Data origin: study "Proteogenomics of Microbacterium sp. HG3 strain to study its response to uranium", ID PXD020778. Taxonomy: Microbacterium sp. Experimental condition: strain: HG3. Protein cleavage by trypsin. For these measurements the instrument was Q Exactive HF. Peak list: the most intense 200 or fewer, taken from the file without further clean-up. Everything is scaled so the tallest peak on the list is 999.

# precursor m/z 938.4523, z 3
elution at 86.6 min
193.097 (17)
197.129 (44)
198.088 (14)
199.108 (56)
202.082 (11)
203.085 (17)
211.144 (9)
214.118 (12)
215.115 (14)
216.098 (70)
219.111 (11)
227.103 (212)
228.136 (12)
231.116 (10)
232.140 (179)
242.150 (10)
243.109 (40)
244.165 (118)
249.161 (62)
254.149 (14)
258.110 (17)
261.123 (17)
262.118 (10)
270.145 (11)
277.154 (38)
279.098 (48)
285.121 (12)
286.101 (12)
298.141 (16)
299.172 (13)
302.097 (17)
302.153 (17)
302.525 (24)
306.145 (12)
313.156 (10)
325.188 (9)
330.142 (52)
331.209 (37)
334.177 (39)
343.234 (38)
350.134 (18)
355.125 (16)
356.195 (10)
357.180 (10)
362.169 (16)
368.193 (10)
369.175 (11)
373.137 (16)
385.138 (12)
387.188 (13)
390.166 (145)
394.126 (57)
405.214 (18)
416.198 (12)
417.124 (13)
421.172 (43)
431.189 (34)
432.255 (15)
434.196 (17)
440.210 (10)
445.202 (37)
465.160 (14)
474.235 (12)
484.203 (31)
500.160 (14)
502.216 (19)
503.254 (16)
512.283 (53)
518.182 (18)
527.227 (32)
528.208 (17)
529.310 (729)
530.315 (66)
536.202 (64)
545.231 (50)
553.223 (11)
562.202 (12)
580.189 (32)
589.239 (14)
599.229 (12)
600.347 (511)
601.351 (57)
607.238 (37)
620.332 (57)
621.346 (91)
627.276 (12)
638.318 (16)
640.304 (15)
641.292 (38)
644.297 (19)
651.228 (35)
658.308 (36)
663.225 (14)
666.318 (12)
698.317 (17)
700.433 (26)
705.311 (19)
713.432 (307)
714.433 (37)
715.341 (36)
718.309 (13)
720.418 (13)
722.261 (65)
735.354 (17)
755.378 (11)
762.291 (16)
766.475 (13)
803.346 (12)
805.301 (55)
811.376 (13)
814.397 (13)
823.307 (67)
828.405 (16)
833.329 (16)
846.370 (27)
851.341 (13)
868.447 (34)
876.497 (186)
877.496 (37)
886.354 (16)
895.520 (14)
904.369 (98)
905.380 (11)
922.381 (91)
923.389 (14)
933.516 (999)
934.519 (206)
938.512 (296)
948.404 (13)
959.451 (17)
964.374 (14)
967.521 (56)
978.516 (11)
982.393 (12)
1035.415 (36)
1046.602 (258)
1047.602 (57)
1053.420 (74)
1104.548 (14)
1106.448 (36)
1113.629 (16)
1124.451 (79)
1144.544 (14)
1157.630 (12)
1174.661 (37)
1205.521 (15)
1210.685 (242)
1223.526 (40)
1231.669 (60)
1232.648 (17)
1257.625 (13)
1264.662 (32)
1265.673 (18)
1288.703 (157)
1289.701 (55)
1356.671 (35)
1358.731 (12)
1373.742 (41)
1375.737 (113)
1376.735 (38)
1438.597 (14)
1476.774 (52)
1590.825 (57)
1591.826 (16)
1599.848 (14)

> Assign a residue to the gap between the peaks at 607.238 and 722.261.
The gap amounts to 115.023; the matching residue is aspartate (D) at residue mass 115.027.

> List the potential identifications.
AAYDDADTVMAVNTSGGQIGYLAPTVGR (99%)

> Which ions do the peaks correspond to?
198.088 is NT-H2O internal, 199.108 is PT internal, 202.082 is SGG internal, 203.085 is MA internal, 214.118 is VN internal, 215.115 is y2-NH3, 216.098 is NT internal, 231.116 is VM internal, 232.140 is y2, 242.150 is QI internal, 243.109 is GGQ internal, 249.161 is YL-CO internal, 270.145 is APT internal, 277.154 is YL internal, 279.098 is YD internal, 299.172 is GQI internal, 302.097 is DDA internal, 302.153 is VMA internal, 306.145 is b3, 330.142 is SGGQ internal, 331.209 is y3, 334.177 is IGY internal, 350.134 is AYD internal, 356.195 is GGQI internal, 387.188 is ADTV internal, 394.126 is YDD internal, 405.214 is GYLA internal, 416.198 is MAVN internal, 417.124 is DDAD internal, 421.172 is b4, 432.255 is y4, 465.160 is AYDD internal, 512.283 is y5-NH3, 529.310 is y5, 530.315 is y5 isotope, 536.202 is b5, 600.347 is y6, 601.351 is y6 isotope, 607.238 is b6, 713.432 is y7, 714.433 is y7 isotope, 722.261 is b7, 805.301 is b8-H2O, 823.307 is b8, 876.497 is y8, 877.496 is y8 isotope, 904.369 is b9-H2O, 905.380 is b9-H2O isotope, 922.381 is b9, 923.389 is b9 isotope, 933.516 is y9, 934.519 is y9 isotope, 1035.415 is b10-H2O, 1046.602 is y10, 1047.602 is y10 isotope, 1053.420 is b10, 1106.448 is b11-H2O, 1124.451 is b11, 1157.630 is y11-NH3, 1174.661 is y11, 1205.521 is b12-H2O, 1223.526 is b12, 1231.669 is y12, 1288.703 is y13, 1289.701 is y13 isotope, 1375.737 is y14, 1376.735 is y14 isotope, 1476.774 is y15, 1590.825 is y16, 1591.826 is y16 isotope

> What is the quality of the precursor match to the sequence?
By calculation the m/z is 938.4519, which means an error of +0.5 ppm.